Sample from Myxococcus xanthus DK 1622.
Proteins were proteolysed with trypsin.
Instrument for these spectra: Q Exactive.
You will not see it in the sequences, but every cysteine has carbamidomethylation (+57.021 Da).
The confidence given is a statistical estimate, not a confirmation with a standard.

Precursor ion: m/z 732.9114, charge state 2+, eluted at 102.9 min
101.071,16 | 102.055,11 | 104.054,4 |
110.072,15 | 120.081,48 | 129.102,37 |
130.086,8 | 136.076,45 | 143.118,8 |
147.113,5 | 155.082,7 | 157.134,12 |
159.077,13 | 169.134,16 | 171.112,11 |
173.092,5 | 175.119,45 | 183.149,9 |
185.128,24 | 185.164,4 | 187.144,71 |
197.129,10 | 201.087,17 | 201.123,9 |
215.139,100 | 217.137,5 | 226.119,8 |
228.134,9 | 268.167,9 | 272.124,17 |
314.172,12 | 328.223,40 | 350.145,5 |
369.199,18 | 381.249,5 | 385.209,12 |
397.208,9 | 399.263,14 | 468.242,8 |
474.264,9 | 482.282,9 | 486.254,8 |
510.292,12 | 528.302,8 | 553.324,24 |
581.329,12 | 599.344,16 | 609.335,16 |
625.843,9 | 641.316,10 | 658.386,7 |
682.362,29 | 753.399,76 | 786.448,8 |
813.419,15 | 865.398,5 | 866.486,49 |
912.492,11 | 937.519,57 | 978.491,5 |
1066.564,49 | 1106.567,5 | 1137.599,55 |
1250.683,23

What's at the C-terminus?
The residue is arginine (R).

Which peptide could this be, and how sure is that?
1. TLLAEAIAEALGHR, 99%

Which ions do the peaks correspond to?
{"y1": 175.119, "y3": 369.199, "y4": 482.282, "y5": 553.324, "y6": 682.362, "y7": 753.399, "y8": 866.486, "y9": 937.519, "y10": 1066.564, "y11": 1137.599, "y12": 1250.683, "y12++": 625.843, "b2": 215.139, "b3": 328.223, "b4": 399.263, "b5": 528.302, "b6": 599.344, "b2-H2O": 197.129, "b4-H2O": 381.249, "b5-H2O": 510.292, "b6-H2O": 581.329, "a2": 187.144, "int(LG-CO)": 143.118, "int(LA-CO)": 157.134, "int(LG)": 171.112, "int(AE-CO)": 173.092, "int(LA)": 185.128, "int(AE)": 201.087, "int(AEA)": 272.124, "int(LAE)": 314.172, "int(LAEA)": 385.209, "immonium E": 102.055, "immonium H": 110.072}

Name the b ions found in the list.
b2, b3, b4, b5 and b6.

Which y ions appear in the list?
y1, y3, y4, y5, y6, y7, y8, y9, y10, y11 and y12.

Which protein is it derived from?
ATPase, AAA family (MXAN_7356, Q1CVV9), residues 53 to 66.

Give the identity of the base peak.
m/z 215.139 corresponds to b2, i.e. the first 2 residues (TL), charge 1+.